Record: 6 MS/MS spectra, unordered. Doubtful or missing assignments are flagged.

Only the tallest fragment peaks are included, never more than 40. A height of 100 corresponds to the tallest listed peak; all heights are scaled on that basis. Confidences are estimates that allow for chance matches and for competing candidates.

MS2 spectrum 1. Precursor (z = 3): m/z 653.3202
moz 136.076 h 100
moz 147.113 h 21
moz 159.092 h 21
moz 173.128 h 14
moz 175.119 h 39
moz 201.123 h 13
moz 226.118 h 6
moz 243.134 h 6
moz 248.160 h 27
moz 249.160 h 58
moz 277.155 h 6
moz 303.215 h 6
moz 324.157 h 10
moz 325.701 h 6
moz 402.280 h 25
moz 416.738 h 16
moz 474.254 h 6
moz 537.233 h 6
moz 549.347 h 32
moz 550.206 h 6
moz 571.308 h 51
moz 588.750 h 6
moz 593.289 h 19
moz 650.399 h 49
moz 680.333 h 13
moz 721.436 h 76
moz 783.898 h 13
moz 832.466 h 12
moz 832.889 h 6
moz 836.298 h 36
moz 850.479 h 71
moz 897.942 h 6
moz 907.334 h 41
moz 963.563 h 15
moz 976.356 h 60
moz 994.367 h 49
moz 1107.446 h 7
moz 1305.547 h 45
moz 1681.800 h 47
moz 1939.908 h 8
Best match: YLDKTEQWSTLPPETK, carrying a sodium ion in place of a proton (+21.982 Da) at an undetermined site (prob. 0.40); or anything else (prob. 0.60)
Peak labels:
moz 136.076 h 100 ion imm(Y)
moz 147.113 h 21 ion y1
moz 159.092 h 21 ion imm(W)
moz 173.128 h 14 ion n/a
moz 175.119 h 39 ion n/a
moz 201.123 h 13 ion n/a
moz 226.118 h 6 ion n/a
moz 243.134 h 6 ion n/a
moz 248.160 h 27 ion y2
moz 249.160 h 58 ion a2
moz 277.155 h 6 ion b2
moz 303.215 h 6 ion n/a
moz 324.157 h 10 ion internal PPE
moz 325.701 h 6 ion n/a
moz 402.280 h 25 ion n/a
moz 416.738 h 16 ion n/a
moz 474.254 h 6 ion y4
moz 537.233 h 6 ion n/a
moz 549.347 h 32 ion n/a
moz 550.206 h 6 ion n/a
moz 571.308 h 51 ion y5
moz 588.750 h 6 ion n/a
moz 593.289 h 19 ion n/a
moz 650.399 h 49 ion n/a
moz 680.333 h 13 ion n/a
moz 721.436 h 76 ion n/a
moz 783.898 h 13 ion y13²⁺
moz 832.466 h 12 ion n/a
moz 832.889 h 6 ion y14-NH3²⁺
moz 836.298 h 36 ion n/a
moz 850.479 h 71 ion n/a
moz 897.942 h 6 ion y15²⁺
moz 907.334 h 41 ion n/a
moz 963.563 h 15 ion n/a
moz 976.356 h 60 ion n/a
moz 994.367 h 49 ion n/a
moz 1107.446 h 7 ion n/a
moz 1305.547 h 45 ion n/a
moz 1681.800 h 47 ion y14
moz 1939.908 h 8 ion n/a

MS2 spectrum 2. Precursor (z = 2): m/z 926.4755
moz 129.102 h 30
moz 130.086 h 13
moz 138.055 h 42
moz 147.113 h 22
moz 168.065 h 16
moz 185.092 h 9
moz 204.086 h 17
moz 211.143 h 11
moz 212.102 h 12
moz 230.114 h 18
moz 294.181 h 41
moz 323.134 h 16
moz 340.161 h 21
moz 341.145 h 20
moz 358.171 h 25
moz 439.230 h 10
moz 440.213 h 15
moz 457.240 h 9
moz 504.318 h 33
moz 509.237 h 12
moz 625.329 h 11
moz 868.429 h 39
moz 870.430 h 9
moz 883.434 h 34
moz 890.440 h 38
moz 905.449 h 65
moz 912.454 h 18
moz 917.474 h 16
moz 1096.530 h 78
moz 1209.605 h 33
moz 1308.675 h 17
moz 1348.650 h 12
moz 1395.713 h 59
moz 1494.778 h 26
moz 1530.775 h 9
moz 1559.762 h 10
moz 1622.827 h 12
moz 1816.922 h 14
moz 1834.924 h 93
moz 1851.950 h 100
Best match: QTQVSVLPEGGETPLFK with a sodium ion in place of a proton (+21.982 Da) (unlocalised) (prob. 0.90)
Peak labels:
moz 129.102 h 30 ion y1-H2O
moz 130.086 h 13 ion y1-NH3
moz 138.055 h 42 ion n/a
moz 147.113 h 22 ion y1
moz 168.065 h 16 ion n/a
moz 185.092 h 9 ion n/a
moz 204.086 h 17 ion n/a
moz 211.143 h 11 ion internal LP
moz 212.102 h 12 ion b2-H2O
moz 230.114 h 18 ion b2
moz 294.181 h 41 ion y2
moz 323.134 h 16 ion n/a
moz 340.161 h 21 ion b3-H2O
moz 341.145 h 20 ion b3-NH3
moz 358.171 h 25 ion b3
moz 439.230 h 10 ion b4-H2O
moz 440.213 h 15 ion b4-NH3
moz 457.240 h 9 ion b4
moz 504.318 h 33 ion y4
moz 509.237 h 12 ion n/a
moz 625.329 h 11 ion b6-H2O
moz 868.429 h 39 ion n/a
moz 870.430 h 9 ion y8
moz 883.434 h 34 ion n/a
moz 890.440 h 38 ion n/a
moz 905.449 h 65 ion n/a
moz 912.454 h 18 ion n/a
moz 917.474 h 16 ion precursor-H2O²⁺
moz 1096.530 h 78 ion y10
moz 1209.605 h 33 ion y11
moz 1308.675 h 17 ion y12
moz 1348.650 h 12 ion n/a
moz 1395.713 h 59 ion y13
moz 1494.778 h 26 ion y14
moz 1530.775 h 9 ion n/a
moz 1559.762 h 10 ion n/a
moz 1622.827 h 12 ion y15
moz 1816.922 h 14 ion n/a
moz 1834.924 h 93 ion n/a
moz 1851.950 h 100 ion precursor

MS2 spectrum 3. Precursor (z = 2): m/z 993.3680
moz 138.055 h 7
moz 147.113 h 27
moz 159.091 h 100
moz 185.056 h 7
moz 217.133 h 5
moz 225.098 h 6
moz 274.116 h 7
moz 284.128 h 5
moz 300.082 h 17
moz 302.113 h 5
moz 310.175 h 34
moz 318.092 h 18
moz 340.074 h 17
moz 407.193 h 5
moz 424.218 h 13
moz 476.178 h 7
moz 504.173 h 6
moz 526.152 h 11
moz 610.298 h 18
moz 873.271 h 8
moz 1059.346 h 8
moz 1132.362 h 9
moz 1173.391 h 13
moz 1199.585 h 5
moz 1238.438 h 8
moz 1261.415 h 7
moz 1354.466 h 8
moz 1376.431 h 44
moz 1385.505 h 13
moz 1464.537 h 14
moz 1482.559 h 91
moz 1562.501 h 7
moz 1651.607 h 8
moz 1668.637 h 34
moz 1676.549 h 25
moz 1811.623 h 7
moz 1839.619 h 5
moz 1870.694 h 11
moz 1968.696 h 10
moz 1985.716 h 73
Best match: DSDWPFC[Carbamidomethyl]SDEDWNYK plus a sodium ion in place of a proton (+21.982 Da), site not determined (prob. 0.90)
Species: Homo sapiens
Peak labels:
moz 138.055 h 7 ion n/a
moz 147.113 h 27 ion y1
moz 159.091 h 100 ion imm(W)
moz 185.056 h 7 ion b2-H2O
moz 217.133 h 5 ion n/a
moz 225.098 h 6 ion n/a
moz 274.116 h 7 ion internal DW-CO
moz 284.128 h 5 ion n/a
moz 300.082 h 17 ion b3-H2O
moz 302.113 h 5 ion internal DW
moz 310.175 h 34 ion y2
moz 318.092 h 18 ion b3
moz 340.074 h 17 ion n/a
moz 407.193 h 5 ion y3-NH3
moz 424.218 h 13 ion y3
moz 476.178 h 7 ion a4
moz 504.173 h 6 ion b4
moz 526.152 h 11 ion n/a
moz 610.298 h 18 ion y4
moz 873.271 h 8 ion n/a
moz 1059.346 h 8 ion n/a
moz 1132.362 h 9 ion b9
moz 1173.391 h 13 ion n/a
moz 1199.585 h 5 ion n/a
moz 1238.438 h 8 ion y9
moz 1261.415 h 7 ion b10
moz 1354.466 h 8 ion n/a
moz 1376.431 h 44 ion b11
moz 1385.505 h 13 ion y10
moz 1464.537 h 14 ion y11-H2O
moz 1482.559 h 91 ion y11
moz 1562.501 h 7 ion b12
moz 1651.607 h 8 ion y12-NH3
moz 1668.637 h 34 ion y12
moz 1676.549 h 25 ion b13
moz 1811.623 h 7 ion a14
moz 1839.619 h 5 ion b14
moz 1870.694 h 11 ion y14
moz 1968.696 h 10 ion n/a
moz 1985.716 h 73 ion precursor

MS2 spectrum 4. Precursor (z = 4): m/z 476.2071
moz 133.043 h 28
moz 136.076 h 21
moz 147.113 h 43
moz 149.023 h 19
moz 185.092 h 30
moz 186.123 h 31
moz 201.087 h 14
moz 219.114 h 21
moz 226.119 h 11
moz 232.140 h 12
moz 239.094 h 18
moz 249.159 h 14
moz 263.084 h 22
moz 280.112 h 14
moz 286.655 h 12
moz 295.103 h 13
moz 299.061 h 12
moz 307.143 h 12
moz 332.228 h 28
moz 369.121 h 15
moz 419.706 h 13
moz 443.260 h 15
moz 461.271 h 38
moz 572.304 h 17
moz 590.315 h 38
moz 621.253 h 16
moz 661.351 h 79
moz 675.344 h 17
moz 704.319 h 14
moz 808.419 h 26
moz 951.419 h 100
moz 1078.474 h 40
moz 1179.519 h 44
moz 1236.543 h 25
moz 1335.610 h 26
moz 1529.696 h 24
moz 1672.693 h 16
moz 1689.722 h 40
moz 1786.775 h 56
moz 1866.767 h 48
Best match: DPC[Carbamidomethyl]H[Carbamidomethyl]GVTC[Carbamidomethyl]RPQETC[Carbamidomethyl]K (prob. 0.35); or [Carbamidomethyl]-DPC[Carbamidomethyl]HGVTC[Carbamidomethyl]RPQETC[Carbamidomethyl]K (prob. 0.30); or D[Carbamidomethyl]PC[Carbamidomethyl]HGVTC[Carbamidomethyl]RPQETC[Carbamidomethyl]K (prob. 0.05); or anything else (prob. 0.30)
Positional isomers that this scan does not fully resolve.
Peak labels (top candidate):
moz 133.043 h 28 ion imm(C(cam))
moz 136.076 h 21 ion n/a
moz 147.113 h 43 ion y1
moz 149.023 h 19 ion n/a
moz 185.092 h 30 ion a2
moz 186.123 h 31 ion n/a
moz 201.087 h 14 ion n/a
moz 219.114 h 21 ion n/a
moz 226.119 h 11 ion n/a
moz 232.140 h 12 ion n/a
moz 239.094 h 18 ion n/a
moz 249.159 h 14 ion n/a
moz 263.084 h 22 ion n/a
moz 280.112 h 14 ion n/a
moz 286.655 h 12 ion n/a
moz 295.103 h 13 ion n/a
moz 299.061 h 12 ion n/a
moz 307.143 h 12 ion y2
moz 332.228 h 28 ion n/a
moz 369.121 h 15 ion n/a
moz 419.706 h 13 ion n/a
moz 443.260 h 15 ion n/a
moz 461.271 h 38 ion n/a
moz 572.304 h 17 ion n/a
moz 590.315 h 38 ion n/a
moz 621.253 h 16 ion n/a
moz 661.351 h 79 ion n/a
moz 675.344 h 17 ion n/a
moz 704.319 h 14 ion n/a
moz 808.419 h 26 ion n/a
moz 951.419 h 100 ion n/a
moz 1078.474 h 40 ion y8
moz 1179.519 h 44 ion y9
moz 1236.543 h 25 ion n/a
moz 1335.610 h 26 ion y11
moz 1529.696 h 24 ion y12
moz 1672.693 h 16 ion y13-NH3
moz 1689.722 h 40 ion y13
moz 1786.775 h 56 ion y14
moz 1866.767 h 48 ion n/a

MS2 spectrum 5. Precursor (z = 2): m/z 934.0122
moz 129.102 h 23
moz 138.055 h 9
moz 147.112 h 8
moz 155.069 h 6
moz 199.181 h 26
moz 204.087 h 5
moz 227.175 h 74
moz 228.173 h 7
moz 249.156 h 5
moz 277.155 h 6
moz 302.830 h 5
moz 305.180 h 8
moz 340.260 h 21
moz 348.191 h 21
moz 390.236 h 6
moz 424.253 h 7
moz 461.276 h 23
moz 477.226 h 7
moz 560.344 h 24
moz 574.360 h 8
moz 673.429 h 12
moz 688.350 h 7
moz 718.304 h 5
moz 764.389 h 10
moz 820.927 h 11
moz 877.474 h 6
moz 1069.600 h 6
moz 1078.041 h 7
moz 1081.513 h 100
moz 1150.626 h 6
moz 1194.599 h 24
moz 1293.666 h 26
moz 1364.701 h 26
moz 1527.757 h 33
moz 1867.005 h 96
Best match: LLIYAVLPTGDVIGDSAK, carrying a sodium ion in place of a proton (+21.982 Da) at an undetermined site (prob. 0.90)
Species: Homo sapiens
Peak labels:
moz 129.102 h 23 ion y1-H2O
moz 138.055 h 9 ion n/a
moz 147.112 h 8 ion y1
moz 155.069 h 6 ion n/a
moz 199.181 h 26 ion a2
moz 204.087 h 5 ion n/a
moz 227.175 h 74 ion b2
moz 228.173 h 7 ion n/a
moz 249.156 h 5 ion n/a
moz 277.155 h 6 ion internal IY
moz 302.830 h 5 ion n/a
moz 305.180 h 8 ion y3
moz 340.260 h 21 ion b3
moz 348.191 h 21 ion internal IYA
moz 390.236 h 6 ion internal LIY
moz 424.253 h 7 ion n/a
moz 461.276 h 23 ion internal LIYA
moz 477.226 h 7 ion y5
moz 560.344 h 24 ion n/a
moz 574.360 h 8 ion b5
moz 673.429 h 12 ion b6
moz 688.350 h 7 ion n/a
moz 718.304 h 5 ion n/a
moz 764.389 h 10 ion y15²⁺
moz 820.927 h 11 ion y16²⁺
moz 877.474 h 6 ion y17²⁺
moz 1069.600 h 6 ion n/a
moz 1078.041 h 7 ion n/a
moz 1081.513 h 100 ion y11
moz 1150.626 h 6 ion n/a
moz 1194.599 h 24 ion y12
moz 1293.666 h 26 ion y13
moz 1364.701 h 26 ion y14
moz 1527.757 h 33 ion y15
moz 1867.005 h 96 ion n/a

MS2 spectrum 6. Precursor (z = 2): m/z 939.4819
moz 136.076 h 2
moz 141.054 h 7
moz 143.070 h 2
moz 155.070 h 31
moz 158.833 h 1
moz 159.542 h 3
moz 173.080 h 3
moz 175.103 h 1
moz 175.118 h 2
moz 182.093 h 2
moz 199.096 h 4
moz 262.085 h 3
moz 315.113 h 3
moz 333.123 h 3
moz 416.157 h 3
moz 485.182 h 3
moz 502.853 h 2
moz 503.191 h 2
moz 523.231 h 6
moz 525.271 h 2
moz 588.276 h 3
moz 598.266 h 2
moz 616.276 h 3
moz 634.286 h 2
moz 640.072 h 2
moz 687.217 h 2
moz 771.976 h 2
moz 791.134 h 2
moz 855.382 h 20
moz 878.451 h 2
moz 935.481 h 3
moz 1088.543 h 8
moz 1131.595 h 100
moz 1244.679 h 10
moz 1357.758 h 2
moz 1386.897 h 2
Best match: C[Carbamidomethyl]TATSLIPVGPIQW[Dioxidation]FR (prob. 0.85); or anything else (prob. 0.15)
Bonds covered: 8 of 15; Species: Homo sapiens
Peak labels:
moz 136.076 h 2 ion n/a
moz 141.054 h 7 ion n/a
moz 143.070 h 2 ion n/a
moz 155.070 h 31 ion n/a
moz 158.833 h 1 ion n/a
moz 159.542 h 3 ion n/a
moz 173.080 h 3 ion n/a
moz 175.103 h 1 ion n/a
moz 175.118 h 2 ion y1
moz 182.093 h 2 ion n/a
moz 199.096 h 4 ion n/a
moz 262.085 h 3 ion b2
moz 315.113 h 3 ion b3-H2O
moz 333.123 h 3 ion b3
moz 416.157 h 3 ion b4-H2O
moz 485.182 h 3 ion n/a
moz 502.853 h 2 ion n/a
moz 503.191 h 2 ion b5-H2O
moz 523.231 h 6 ion y3-NH3
moz 525.271 h 2 ion n/a
moz 588.276 h 3 ion n/a
moz 598.266 h 2 ion n/a
moz 616.276 h 3 ion b6-H2O
moz 634.286 h 2 ion b6
moz 640.072 h 2 ion n/a
moz 687.217 h 2 ion n/a
moz 771.976 h 2 ion n/a
moz 791.134 h 2 ion n/a
moz 855.382 h 20 ion n/a
moz 878.451 h 2 ion y6
moz 935.481 h 3 ion y7
moz 1088.543 h 8 ion n/a
moz 1131.595 h 100 ion y9
moz 1244.679 h 10 ion y10
moz 1357.758 h 2 ion y11
moz 1386.897 h 2 ion n/a

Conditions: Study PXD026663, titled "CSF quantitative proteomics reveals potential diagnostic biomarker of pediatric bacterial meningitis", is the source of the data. organism=Homo sapiens. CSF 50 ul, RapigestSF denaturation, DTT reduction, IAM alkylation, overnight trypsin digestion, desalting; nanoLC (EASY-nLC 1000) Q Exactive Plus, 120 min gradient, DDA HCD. Protease used: trypsin. The peak lists were processed by MaxQuant, which moves fragments of known charge to their 1+ m/z.